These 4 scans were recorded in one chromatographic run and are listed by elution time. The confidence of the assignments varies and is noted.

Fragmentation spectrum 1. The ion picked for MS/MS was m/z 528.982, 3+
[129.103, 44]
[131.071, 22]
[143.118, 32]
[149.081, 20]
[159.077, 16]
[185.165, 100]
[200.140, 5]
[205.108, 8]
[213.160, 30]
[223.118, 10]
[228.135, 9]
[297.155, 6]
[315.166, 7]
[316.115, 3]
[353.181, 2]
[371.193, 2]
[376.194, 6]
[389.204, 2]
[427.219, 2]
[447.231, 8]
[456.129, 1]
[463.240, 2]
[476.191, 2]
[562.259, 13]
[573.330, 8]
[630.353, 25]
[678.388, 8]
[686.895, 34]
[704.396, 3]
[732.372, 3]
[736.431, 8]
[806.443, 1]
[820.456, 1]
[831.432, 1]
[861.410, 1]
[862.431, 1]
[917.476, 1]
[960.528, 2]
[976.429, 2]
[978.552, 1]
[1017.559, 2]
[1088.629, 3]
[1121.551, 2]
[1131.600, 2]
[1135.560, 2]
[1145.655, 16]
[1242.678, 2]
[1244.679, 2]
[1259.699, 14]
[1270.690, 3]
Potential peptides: {"LVINGKTLKGETTT[Dehydrated]K": "20%", "LVINGKT[Dehydrated]LKGETTTK": "15%", "LVINGKTLKGET[Dehydrated]TTK": "15%", "LVINGKTLKGETT[Dehydrated]TK": "15%"}
Marked peaks (best match):
- a2, 185.165
- y1-H2O, 129.103
- y13++, 686.895
- b2, 213.160
- y12++, 630.353
- y11, 1145.655
- y12, 1259.699
- internal IN, 228.135
- y11++, 573.330
- y14++, 736.431
- internal KGE, 315.166
- internal KGE-H2O, 297.155
- internal IN-CO, 200.140
- y10, 1088.629
- y12-NH3, 1242.678

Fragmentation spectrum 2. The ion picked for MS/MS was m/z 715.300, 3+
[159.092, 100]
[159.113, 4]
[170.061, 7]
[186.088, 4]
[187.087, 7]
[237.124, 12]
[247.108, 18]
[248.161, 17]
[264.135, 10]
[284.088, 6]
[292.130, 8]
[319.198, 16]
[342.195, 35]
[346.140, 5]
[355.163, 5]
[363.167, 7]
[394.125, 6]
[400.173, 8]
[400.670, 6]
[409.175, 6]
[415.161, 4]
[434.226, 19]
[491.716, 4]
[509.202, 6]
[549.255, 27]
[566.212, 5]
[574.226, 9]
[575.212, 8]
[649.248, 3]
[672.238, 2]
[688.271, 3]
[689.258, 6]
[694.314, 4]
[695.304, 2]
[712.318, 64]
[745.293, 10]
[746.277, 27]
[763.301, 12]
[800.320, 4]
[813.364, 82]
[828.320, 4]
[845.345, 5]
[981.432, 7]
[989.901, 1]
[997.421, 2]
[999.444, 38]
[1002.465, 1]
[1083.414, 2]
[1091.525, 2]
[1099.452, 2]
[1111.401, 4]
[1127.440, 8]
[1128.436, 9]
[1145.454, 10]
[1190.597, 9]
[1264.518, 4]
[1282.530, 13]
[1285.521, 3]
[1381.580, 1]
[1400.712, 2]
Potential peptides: {"QYANDNGVD[Dehydrated]GEWTYDDATK": "55%", "QYANDNGVDGE[Dehydrated]WTYDDATK": "30%"}
Taxon: Streptococcus sp.
Marked peaks (best match):
- immonium W, 159.092
- y7, 813.364
- y6, 712.318
- y8, 999.444
- y5, 549.255
- b7-NH3, 746.277
- y4, 434.226
- y2, 248.161
- y3, 319.198
- y11, 1282.530
- b7, 763.301
- a2, 264.135
- b7-H2O, 745.293
- b11, 1145.454
- b5-H2O, 574.226
- b11-NH3, 1128.436
- b5-NH3, 575.212
- b11-H2O, 1127.440
- b2, 292.130
- b3, 363.167
- y8-H2O, 981.432
- internal D[Dehydrated]GE, 284.088
- b6-NH3, 689.258
- internal YDD, 394.125
- b3-NH3, 346.140
- b8-NH3, 845.345
- internal AN, 186.088
- y11-H2O, 1264.518
- internal ANDN, 415.161
- y8-NH3++, 491.716
- b6-H2O, 688.271

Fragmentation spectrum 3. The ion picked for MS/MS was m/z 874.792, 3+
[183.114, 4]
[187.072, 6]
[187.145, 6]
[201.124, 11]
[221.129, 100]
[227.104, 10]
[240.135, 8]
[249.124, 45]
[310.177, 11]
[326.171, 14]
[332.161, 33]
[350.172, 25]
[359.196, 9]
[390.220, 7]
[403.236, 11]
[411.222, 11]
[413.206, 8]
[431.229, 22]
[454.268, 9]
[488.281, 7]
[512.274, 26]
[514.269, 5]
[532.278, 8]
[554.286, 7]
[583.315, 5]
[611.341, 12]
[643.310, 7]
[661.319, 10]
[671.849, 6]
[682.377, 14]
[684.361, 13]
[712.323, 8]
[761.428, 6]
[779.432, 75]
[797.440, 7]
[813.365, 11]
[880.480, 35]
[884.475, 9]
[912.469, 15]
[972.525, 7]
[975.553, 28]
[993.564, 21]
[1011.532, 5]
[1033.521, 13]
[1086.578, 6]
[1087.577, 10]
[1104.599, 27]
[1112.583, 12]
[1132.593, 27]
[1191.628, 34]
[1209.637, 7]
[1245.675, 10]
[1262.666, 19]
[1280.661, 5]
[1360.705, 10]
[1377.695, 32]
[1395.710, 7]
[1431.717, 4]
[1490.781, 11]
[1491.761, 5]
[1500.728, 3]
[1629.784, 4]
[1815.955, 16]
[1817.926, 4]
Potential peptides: {"TFTVTEKPEVIDASE[Dehydrated]LTPAVTTYK": "70%", "TFTVTEKPEVIDAS[Dehydrated]ELTPAVTTYK": "15%"}
Taxon: Streptococcus sp.
Marked peaks (best match):
- a2, 221.129
- y7, 779.432
- b2, 249.124
- y8, 880.480
- y11, 1191.628
- b3-H2O, 332.161
- y13, 1377.695
- y9-H2O, 975.553
- b10, 1132.593
- y10, 1104.599
- y4, 512.274
- b3, 350.172
- b4-H2O, 431.229
- y9, 993.564
- y12, 1262.666
- y17, 1815.955
- internal PEV, 326.171
- y6, 682.377
- b9, 1033.521
- y5, 611.341
- y3, 411.222
- y14, 1490.781
- internal TV, 201.124
- y2, 310.177
- internal PE, 227.104
- b12, 1360.705
- y20++, 1087.577
- b11, 1245.675
- b6-H2O, 661.319
- internal KPEV, 454.268
- internal TEK, 359.196
- b5-H2O, 532.278
- internal SE[Dehydrated]LT, 413.206
- y18++, 972.525
- y7++, 390.220
- internal PEVID, 554.286
- y9-H2O++, 488.281
- y7-H2O, 761.428
- y10-H2O, 1086.578
- internal DA, 187.072
- b12-H2O++, 671.849
- internal TV-H2O, 183.114

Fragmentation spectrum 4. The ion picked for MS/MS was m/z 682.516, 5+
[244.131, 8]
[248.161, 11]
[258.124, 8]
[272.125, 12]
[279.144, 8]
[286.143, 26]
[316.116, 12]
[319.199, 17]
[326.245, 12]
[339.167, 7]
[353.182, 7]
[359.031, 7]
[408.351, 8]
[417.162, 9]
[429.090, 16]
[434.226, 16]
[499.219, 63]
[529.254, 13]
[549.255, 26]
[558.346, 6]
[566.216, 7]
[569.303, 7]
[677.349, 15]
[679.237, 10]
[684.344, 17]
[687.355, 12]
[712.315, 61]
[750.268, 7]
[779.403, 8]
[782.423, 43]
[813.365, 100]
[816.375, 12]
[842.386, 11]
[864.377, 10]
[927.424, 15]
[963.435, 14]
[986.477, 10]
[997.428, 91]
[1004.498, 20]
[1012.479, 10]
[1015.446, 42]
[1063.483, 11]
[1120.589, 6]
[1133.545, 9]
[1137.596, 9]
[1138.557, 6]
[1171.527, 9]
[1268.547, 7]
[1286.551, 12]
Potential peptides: {"AVDAETAEKAFKQYANDNGVDGVW[Oxidation]TYDDATK": "40%"}
Marked peaks:
- y7, 813.365
- y8-H2O, 997.428
- y8-H2O++, 499.219
- y6, 712.315
- y8, 1015.446
- y5, 549.255
- b3, 286.143
- y3, 319.199
- y4, 434.226
- y11, 1286.551
- internal GVD, 272.125
- internal DAE, 316.116
- y2, 248.161
- b10, 986.477
- b19++, 1012.479
- internal DAET, 417.162
- b11, 1133.545
- y10, 1171.527
- y11-H2O, 1268.547
- b4-H2O, 339.167

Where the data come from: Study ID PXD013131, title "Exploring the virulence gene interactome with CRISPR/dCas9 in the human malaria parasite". Source species: Plasmodium falciparum 3D7. Experimental condition: strain: 3D7. Proteins were subjected to digestion with trypsin. Fragmentation by HCD; spectra measured on Q Exactive HF-X.